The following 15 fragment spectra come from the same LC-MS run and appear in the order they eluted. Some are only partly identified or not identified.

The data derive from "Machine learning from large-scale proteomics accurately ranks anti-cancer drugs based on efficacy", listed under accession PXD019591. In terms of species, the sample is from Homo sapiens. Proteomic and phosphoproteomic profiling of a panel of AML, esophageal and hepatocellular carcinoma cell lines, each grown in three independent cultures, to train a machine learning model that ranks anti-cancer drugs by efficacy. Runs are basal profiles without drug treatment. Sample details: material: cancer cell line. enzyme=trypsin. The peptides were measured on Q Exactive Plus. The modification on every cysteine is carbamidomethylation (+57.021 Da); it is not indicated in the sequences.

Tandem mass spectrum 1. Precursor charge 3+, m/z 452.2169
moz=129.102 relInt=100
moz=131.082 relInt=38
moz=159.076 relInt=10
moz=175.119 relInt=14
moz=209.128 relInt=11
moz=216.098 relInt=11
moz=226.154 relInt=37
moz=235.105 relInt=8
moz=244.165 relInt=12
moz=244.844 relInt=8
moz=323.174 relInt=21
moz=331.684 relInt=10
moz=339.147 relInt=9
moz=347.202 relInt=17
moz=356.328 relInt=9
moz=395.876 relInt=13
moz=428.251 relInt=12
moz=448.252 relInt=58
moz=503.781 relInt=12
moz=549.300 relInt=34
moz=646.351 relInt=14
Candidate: TNKPST[Phospho]PTTATR
Confidence in the match: 60%
Could also be: TNKPS[Phospho]TPTTATR (35%)
The site of the modification is ambiguous.
Labelled peaks (best match): 175.12 = y(1); 347.20 = y(3); 448.25 = y(4); 549.30 = y(5); 646.35 = y(6); 216.10 = b(2)

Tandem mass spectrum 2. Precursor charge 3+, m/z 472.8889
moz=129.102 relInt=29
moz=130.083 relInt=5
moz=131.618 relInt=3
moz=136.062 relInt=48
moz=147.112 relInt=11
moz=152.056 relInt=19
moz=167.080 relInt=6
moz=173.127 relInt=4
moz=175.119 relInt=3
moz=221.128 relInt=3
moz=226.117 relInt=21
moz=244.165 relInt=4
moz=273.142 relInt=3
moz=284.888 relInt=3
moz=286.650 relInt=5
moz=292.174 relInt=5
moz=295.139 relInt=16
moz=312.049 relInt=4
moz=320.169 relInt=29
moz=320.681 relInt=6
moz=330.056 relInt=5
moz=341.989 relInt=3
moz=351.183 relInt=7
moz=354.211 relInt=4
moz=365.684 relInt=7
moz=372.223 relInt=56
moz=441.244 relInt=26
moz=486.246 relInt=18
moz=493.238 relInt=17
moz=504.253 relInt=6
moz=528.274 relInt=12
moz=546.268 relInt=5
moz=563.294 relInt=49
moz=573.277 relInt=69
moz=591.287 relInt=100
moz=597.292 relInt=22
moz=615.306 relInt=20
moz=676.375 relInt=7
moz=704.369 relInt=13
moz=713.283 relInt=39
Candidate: RYPSSISSS[Phospho]PQK
Confidence in the match: 90%
Could also be: RYPSSISS[Phospho]SPQK (5%)
The site of the modification is ambiguous.
Labelled peaks (best match): 147.11 = y(1); 372.22 = y(3); 713.28 = y(6); 320.17 = b(2); 504.25 = b(4); 591.29 = b(5); 704.37 = b(6); 129.10 = y(1)-H2O; 354.21 = y(3)-H2O; 441.24 = y(4)-H3PO4; 221.13 = y(4)-H3PO4^2; 528.27 = y(5)-H3PO4; 615.31 = y(6)-H3PO4; 486.25 = b(4)-H2O; 573.28 = b(5)-H2O; 292.17 = a(2); 563.29 = a(5); 676.38 = a(6); 226.12 = internal PQ

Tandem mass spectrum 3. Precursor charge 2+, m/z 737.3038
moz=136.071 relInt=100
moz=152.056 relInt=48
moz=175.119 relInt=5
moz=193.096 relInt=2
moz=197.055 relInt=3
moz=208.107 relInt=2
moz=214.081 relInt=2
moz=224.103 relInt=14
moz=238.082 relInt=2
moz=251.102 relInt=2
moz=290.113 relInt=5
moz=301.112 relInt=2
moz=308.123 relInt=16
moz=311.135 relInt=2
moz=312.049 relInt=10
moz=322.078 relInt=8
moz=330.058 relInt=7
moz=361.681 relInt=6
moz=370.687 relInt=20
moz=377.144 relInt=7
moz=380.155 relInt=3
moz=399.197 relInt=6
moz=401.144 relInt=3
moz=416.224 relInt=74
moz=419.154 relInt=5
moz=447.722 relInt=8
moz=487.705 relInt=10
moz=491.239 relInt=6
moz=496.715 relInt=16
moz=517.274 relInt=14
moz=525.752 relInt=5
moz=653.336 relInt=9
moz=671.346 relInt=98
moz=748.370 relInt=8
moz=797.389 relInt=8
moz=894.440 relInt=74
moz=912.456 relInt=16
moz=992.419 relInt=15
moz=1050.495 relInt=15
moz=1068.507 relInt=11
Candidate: SGYSSPGS[Phospho]PGTPGSR
Confidence in the match: 99%
Labelled peaks: 175.12 = y(1); 416.22 = y(4); 517.27 = y(5); 671.35 = y(7); 992.42 = y(10); 496.72 = y(10)^2; 308.12 = b(3); 399.20 = y(4)-NH3; 653.34 = y(7)-H2O; 370.69 = y(8)-H3PO4^2; 797.39 = y(9)-H3PO4; 894.44 = y(10)-H3PO4; 447.72 = y(10)-H3PO4^2; 487.71 = y(10)-H2O^2; 491.24 = y(11)-H3PO4^2; 1068.51 = y(12)-H3PO4; 290.11 = b(3)-H2O; 377.14 = b(4)-H2O; 251.10 = internal YS; 322.08 = internal PGS[Phospho]

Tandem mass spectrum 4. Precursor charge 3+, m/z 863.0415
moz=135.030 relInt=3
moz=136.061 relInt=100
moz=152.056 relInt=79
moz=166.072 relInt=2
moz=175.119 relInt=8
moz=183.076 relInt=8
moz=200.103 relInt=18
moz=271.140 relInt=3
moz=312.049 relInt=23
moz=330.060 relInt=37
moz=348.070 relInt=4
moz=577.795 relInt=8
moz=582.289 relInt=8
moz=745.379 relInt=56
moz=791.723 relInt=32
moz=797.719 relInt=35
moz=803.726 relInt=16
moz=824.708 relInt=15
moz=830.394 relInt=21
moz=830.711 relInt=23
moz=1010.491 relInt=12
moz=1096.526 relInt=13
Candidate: AQATGS[Phospho]PHTS[Phospho]PTHGGGRPMPMPVR
Confidence in the match: 40%
Could also be: AQAT[Phospho]GSPHTS[Phospho]PTHGGGRPMPMPVR (5%)
The site of the modification is ambiguous.
Labelled peaks (best match): 175.12 = y(1); 577.80 = y(11)^2; 745.38 = y(14)^2; 200.10 = b(2); 271.14 = b(3); 183.08 = b(2)-NH3

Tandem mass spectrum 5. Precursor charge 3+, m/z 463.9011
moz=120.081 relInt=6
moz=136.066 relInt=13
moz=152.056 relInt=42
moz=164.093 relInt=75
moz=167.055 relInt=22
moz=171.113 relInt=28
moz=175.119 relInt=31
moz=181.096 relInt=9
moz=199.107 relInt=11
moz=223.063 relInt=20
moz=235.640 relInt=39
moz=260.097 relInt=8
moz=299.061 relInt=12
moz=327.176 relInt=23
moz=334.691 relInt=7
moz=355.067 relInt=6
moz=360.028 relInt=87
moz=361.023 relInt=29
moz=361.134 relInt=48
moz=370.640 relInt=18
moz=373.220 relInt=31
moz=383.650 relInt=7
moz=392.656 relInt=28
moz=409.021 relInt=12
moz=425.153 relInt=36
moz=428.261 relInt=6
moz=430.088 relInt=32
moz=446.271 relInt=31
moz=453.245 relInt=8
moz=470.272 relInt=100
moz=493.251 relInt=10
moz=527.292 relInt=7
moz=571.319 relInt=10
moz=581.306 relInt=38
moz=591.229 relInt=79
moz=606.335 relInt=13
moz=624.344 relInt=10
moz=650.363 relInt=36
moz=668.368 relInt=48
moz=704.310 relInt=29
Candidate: SRT[Phospho]PSLPTPPTR
Confidence in the match: 60%
Could also be: S[Phospho]RTPSLPTPPTR (35%)
The site of the modification is ambiguous.
Labelled peaks (best match): 175.12 = y(1); 373.22 = y(3); 470.27 = y(4); 235.64 = y(4)^2; 571.32 = y(5); 668.37 = y(6); 334.69 = y(6)^2; 425.15 = b(3); 453.25 = y(4)-NH3; 650.36 = y(6)-H2O; 327.18 = b(3)-H3PO4; 164.09 = b(3)-H3PO4^2; 591.23 = b(5)-H2O; 624.34 = b(6)-H3PO4; 704.31 = b(6)-H2O; 171.11 = internal PT-CO; 181.10 = internal PT-H2O; 199.11 = internal PT

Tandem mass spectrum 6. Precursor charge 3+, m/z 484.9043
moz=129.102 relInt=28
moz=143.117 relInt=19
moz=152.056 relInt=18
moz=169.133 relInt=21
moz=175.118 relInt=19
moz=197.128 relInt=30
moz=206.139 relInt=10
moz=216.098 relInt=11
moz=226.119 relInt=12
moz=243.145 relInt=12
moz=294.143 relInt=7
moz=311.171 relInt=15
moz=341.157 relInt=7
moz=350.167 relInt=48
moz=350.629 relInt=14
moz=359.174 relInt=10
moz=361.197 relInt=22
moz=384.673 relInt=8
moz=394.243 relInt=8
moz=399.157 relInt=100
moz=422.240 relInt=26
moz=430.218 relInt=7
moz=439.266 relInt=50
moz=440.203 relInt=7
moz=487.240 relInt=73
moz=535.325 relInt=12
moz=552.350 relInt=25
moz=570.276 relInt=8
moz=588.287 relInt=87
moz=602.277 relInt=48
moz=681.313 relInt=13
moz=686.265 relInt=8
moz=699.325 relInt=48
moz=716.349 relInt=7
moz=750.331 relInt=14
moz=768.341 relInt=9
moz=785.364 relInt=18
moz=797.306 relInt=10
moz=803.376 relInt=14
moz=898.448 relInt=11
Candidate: KNPVISQTGS[Phospho]WR
Confidence in the match: 99%
Labelled peaks: 175.12 = y(1); 361.20 = y(2); 686.27 = y(5); 243.15 = b(2); 439.27 = b(4); 552.35 = b(5); 430.22 = y(3)-H3PO4; 487.24 = y(4)-H3PO4; 588.29 = y(5)-H3PO4; 716.35 = y(6)-H3PO4; 803.38 = y(7)-H3PO4; 226.12 = b(2)-NH3; 422.24 = b(4)-NH3; 535.33 = b(5)-NH3; 169.13 = internal PV-CO; 197.13 = internal PV; 216.10 = internal SQ; 311.17 = internal NPV

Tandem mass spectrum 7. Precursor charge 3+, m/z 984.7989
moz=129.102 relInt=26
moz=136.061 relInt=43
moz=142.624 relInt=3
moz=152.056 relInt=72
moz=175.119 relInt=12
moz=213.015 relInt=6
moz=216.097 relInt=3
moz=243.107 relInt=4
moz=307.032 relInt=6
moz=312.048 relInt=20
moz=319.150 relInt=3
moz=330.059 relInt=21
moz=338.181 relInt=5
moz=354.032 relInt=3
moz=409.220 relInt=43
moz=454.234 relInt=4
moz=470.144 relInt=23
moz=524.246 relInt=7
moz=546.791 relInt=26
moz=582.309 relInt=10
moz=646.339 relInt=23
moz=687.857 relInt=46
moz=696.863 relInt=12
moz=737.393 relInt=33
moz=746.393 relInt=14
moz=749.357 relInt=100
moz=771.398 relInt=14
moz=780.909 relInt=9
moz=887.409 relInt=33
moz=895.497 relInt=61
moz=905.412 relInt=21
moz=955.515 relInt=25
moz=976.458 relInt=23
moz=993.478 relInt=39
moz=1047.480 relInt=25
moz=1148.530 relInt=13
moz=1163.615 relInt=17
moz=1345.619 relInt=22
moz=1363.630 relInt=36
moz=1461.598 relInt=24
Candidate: KNQTALDALHAQTVSQTAASS[Phospho]PQDAYR
Confidence in the match: 85%
Could also be: KNQTALDALHAQTVSQTAAS[Phospho]SPQDAYR (15%)
The site of the modification is ambiguous.
Labelled peaks (best match): 175.12 = y(1); 338.18 = y(2); 409.22 = y(3); 524.25 = y(4); 749.36 = y(6); 1461.60 = y(13); 771.40 = b(7); 955.52 = b(9); 546.79 = b(10)^2; 1163.62 = b(11); 582.31 = b(11)^2; 646.34 = b(12)^2; 696.86 = b(13)^2; 746.39 = b(14)^2; 905.41 = y(8)-H3PO4; 1047.48 = y(10)-H3PO4; 1148.53 = y(11)-H3PO4; 1363.63 = y(13)-H3PO4; 687.86 = b(13)-H2O^2; 737.39 = b(14)-H2O^2; 780.91 = b(15)-H2O^2; 216.10 = internal SQ; 243.11 = internal NQ

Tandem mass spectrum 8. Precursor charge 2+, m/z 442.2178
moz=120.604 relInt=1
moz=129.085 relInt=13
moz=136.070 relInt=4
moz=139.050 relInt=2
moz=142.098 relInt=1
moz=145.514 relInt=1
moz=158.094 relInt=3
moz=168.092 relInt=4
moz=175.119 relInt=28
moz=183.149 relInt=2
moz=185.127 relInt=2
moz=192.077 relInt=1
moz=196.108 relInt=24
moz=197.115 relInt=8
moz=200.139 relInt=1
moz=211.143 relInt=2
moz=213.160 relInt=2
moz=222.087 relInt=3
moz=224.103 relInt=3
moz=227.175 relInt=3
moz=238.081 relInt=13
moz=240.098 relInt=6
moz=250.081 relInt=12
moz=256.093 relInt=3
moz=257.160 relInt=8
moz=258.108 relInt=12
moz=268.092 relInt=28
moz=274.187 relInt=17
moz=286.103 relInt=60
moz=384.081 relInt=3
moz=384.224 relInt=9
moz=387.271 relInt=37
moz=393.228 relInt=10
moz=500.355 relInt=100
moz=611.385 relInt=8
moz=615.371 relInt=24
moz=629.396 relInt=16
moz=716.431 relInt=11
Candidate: S[Phospho]SELLVR
Confidence in the match: 95%
Could also be: SS[Phospho]ELLVR (5%)
The site of the modification is ambiguous.
Labelled peaks (best match): 175.12 = y(1); 274.19 = y(2); 387.27 = y(3); 500.36 = y(4); 629.40 = y(5); 716.43 = y(6); 384.08 = b(3); 158.09 = y(1)-NH3; 257.16 = y(2)-NH3; 611.39 = y(5)-H2O; 286.10 = b(3)-H3PO4; 393.23 = prec-H3PO4^2; 213.16 = internal LV; 227.18 = internal LL

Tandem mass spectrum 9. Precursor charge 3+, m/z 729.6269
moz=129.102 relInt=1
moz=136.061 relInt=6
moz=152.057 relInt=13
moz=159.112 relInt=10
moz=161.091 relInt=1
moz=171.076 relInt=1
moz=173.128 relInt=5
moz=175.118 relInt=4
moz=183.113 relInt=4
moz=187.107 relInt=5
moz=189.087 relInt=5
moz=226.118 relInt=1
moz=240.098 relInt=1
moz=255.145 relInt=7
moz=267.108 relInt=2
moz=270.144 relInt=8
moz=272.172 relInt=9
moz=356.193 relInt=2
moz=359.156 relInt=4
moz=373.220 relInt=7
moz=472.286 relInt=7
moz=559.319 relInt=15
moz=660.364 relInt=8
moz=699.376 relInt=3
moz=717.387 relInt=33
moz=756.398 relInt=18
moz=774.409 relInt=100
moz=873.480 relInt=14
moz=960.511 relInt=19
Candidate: TSS[Phospho]TCS[Phospho]NESLSVGGTSVTPR
Confidence in the match: 25%
Could also be: TSS[Phospho]TCSNES[Phospho]LSVGGTSVTPR (20%); TSST[Phospho]CS[Phospho]NESLSVGGTSVTPR (10%); TSSTCS[Phospho]NES[Phospho]LSVGGTSVTPR (10%)
The site of the modification is ambiguous.
Labelled peaks (best match): 175.12 = y(1); 272.17 = y(2); 373.22 = y(3); 472.29 = y(4); 559.32 = y(5); 660.36 = y(6); 717.39 = y(7); 774.41 = y(8); 873.48 = y(9); 960.51 = y(10); 189.09 = b(2); 255.15 = y(2)-NH3; 356.19 = y(3)-NH3; 699.38 = y(7)-H2O; 756.40 = y(8)-H2O; 171.08 = b(2)-H2O; 359.16 = b(4)-H3PO4; 161.09 = a(2); 159.11 = internal SV-CO; 187.11 = internal SV

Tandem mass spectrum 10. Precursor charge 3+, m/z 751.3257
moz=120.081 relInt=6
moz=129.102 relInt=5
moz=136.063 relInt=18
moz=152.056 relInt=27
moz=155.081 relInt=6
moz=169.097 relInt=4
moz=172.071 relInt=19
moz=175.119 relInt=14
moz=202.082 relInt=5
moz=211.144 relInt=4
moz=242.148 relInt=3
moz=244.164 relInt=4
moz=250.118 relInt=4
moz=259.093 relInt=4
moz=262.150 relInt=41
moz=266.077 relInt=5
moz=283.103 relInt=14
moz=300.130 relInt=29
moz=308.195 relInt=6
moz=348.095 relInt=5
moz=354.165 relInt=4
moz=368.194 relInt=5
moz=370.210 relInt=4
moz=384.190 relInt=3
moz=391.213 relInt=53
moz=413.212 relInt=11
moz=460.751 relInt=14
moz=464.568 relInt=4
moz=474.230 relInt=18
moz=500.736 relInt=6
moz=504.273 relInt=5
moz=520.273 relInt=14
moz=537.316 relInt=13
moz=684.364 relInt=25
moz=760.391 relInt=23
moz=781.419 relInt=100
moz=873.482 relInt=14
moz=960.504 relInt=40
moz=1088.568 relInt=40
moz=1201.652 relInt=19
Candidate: S[Phospho]PTPPSSAGLGSNS[Phospho]APPIPDSR
Confidence in the match: 25%
Could also be: S[Phospho]PTPPSSAGLGS[Phospho]NSAPPIPDSR (15%); S[Phospho]PT[Phospho]PPSSAGLGSNSAPPIPDSR (5%); SPT[Phospho]PPSSAGLGSNS[Phospho]APPIPDSR (5%)
The site of the modification is ambiguous.
Labelled peaks (best match): 175.12 = y(1); 262.15 = y(2); 474.23 = y(4); 684.36 = y(6); 781.42 = y(7); 391.21 = y(7)^2; 348.10 = b(3)-H2O; 169.10 = internal AP; 202.08 = internal SN; 211.14 = internal PI; 242.15 = internal AGL; 308.20 = internal PPI; 520.27 = internal PPIPD

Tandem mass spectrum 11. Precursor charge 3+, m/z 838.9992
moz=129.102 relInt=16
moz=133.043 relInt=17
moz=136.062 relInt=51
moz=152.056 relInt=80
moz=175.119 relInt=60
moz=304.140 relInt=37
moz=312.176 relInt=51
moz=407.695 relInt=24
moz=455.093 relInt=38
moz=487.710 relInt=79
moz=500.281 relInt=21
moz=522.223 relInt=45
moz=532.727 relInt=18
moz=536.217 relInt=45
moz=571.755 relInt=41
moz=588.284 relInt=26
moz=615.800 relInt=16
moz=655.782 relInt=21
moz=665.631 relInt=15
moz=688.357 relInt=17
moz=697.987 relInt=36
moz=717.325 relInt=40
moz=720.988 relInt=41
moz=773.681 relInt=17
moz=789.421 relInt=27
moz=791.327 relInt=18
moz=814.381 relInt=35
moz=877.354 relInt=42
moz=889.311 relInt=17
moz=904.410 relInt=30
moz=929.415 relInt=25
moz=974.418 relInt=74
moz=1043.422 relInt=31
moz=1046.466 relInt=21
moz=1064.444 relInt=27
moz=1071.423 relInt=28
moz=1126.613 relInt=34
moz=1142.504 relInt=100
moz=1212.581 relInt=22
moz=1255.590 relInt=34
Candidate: SAS[Phospho]PHDVDLCLVS[Phospho]PCEFEHR
Confidence in the match: 80%
Could also be: S[Phospho]ASPHDVDLCLVS[Phospho]PCEFEHR (15%)
The site of the modification is ambiguous.
Labelled peaks (best match): 175.12 = y(1); 312.18 = y(2); 588.28 = y(4); 717.33 = y(5); 877.35 = y(6); 974.42 = y(7); 487.71 = y(7)^2; 889.31 = b(8); 1043.42 = y(8)-H3PO4; 522.22 = y(8)-H3PO4^2; 1142.50 = y(9)-H3PO4; 571.76 = y(9)-H3PO4^2; 1255.59 = y(10)-H3PO4; 929.42 = y(15)-H3PO4^2; 1046.47 = y(17)-H3PO4^2; 791.33 = b(8)-H3PO4; 904.41 = b(9)-H3PO4; 1064.44 = b(10)-H3PO4; 532.73 = b(10)-H3PO4^2; 133.04 = imm C(cam)

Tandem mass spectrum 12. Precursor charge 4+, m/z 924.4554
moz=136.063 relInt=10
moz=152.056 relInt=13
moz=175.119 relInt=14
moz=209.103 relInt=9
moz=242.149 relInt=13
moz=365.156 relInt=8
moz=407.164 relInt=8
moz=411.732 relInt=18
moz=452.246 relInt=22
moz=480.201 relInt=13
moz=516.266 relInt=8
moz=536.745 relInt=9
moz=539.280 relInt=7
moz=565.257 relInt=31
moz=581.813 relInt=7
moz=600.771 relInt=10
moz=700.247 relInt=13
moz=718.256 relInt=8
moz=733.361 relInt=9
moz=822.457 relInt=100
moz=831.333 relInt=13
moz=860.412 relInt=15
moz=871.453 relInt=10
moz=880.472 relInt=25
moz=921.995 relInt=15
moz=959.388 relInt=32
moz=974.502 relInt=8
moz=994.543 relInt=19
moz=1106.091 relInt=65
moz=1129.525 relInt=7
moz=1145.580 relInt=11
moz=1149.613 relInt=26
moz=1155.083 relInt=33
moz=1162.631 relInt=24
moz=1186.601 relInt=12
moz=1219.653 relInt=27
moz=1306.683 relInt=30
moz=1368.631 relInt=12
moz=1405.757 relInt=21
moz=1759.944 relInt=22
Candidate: AHSS[Phospho]PASLQLGAVSPGTLT[Phospho]PTGVVSGPAATPTAQHLR
Confidence in the match: 70%
Could also be: AHS[Phospho]SPASLQLGAVSPGTLT[Phospho]PTGVVSGPAATPTAQHLR (20%)
The site of the modification is ambiguous.
Labelled peaks (best match): 175.12 = y(1); 822.46 = y(7); 411.73 = y(7)^2; 994.54 = y(9); 1162.63 = y(11); 581.81 = y(11)^2; 1219.65 = y(12); 1306.68 = y(13); 1405.76 = y(14); 1759.94 = y(18); 880.47 = y(18)^2; 1155.08 = y(23)^2; 209.10 = b(2); 718.26 = b(7); 831.33 = b(8); 959.39 = b(9); 480.20 = b(9)^2; 536.75 = b(10)^2; 565.26 = b(11)^2; 600.77 = b(12)^2; 922.00 = y(19)-H3PO4^2; 1106.09 = y(23)-H3PO4^2; 1149.61 = y(24)-H3PO4^2; 365.16 = b(4)-H3PO4; 700.25 = b(7)-H2O; 733.36 = b(8)-H3PO4; 407.16 = b(8)-H2O^2; 974.50 = b(10)-H3PO4; 516.27 = b(11)-H3PO4^2; 1368.63 = b(14)-H2O; 242.15 = internal LQ; 539.28 = internal PAATPT

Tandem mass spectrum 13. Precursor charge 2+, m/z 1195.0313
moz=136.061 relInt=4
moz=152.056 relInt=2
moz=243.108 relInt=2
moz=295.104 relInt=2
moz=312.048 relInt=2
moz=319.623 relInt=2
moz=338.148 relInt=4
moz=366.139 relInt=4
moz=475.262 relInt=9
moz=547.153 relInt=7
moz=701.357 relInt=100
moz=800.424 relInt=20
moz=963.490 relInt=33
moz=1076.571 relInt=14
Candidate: QNSATESADS[Phospho]IEIYVPEAQTR
Confidence in the match: 30%
Could also be: QNSATES[Phospho]ADSIEIYVPEAQTR (25%); QNS[Phospho]ATESADSIEIYVPEAQTR (25%); QNSAT[Phospho]ESADSIEIYVPEAQTR (10%)
The site of the modification is ambiguous.
Labelled peaks (best match): 475.26 = y(4); 701.36 = y(6); 800.42 = y(7); 963.49 = y(8); 1076.57 = y(9); 243.11 = b(2)

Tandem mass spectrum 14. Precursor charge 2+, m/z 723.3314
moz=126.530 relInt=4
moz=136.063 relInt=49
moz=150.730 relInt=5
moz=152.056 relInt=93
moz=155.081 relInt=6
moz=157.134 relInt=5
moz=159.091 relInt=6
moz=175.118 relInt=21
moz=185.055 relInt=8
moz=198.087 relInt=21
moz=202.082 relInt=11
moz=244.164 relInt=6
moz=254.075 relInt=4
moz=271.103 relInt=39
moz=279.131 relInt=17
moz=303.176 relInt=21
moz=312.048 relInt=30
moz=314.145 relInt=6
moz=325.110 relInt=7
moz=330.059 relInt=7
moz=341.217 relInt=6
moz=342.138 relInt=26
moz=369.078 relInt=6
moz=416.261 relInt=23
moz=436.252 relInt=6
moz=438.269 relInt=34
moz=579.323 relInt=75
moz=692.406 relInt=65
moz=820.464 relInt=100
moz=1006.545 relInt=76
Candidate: SNS[Phospho]AWQIYLQR
Confidence in the match: 98%
Labelled peaks: 175.12 = y(1); 303.18 = y(2); 416.26 = y(3); 579.32 = y(4); 692.41 = y(5); 820.46 = y(6); 1006.55 = y(7); 202.08 = b(2); 369.08 = b(3); 185.06 = b(2)-NH3; 271.10 = b(3)-H3PO4; 342.14 = b(4)-H3PO4; 159.09 = imm W

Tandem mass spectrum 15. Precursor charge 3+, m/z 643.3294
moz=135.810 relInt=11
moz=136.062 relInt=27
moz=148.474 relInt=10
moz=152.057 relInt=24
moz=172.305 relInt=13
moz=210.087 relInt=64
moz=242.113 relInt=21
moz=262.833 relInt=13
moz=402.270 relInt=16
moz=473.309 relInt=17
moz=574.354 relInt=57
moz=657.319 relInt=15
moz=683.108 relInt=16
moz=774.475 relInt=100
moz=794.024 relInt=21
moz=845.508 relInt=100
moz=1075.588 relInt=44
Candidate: S[Phospho]ATLSGSATNLASLTAALAK
Confidence in the match: 35%
Could also be: SATLSGS[Phospho]ATNLASLTAALAK (20%); SATLS[Phospho]GSATNLASLTAALAK (15%); SAT[Phospho]LSGSATNLASLTAALAK (15%)
The site of the modification is ambiguous.
Labelled peaks (best match): 402.27 = y(4); 473.31 = y(5); 574.35 = y(6); 774.48 = y(8); 845.51 = y(9); 242.11 = b(3)-H3PO4; 657.32 = b(8)-H3PO4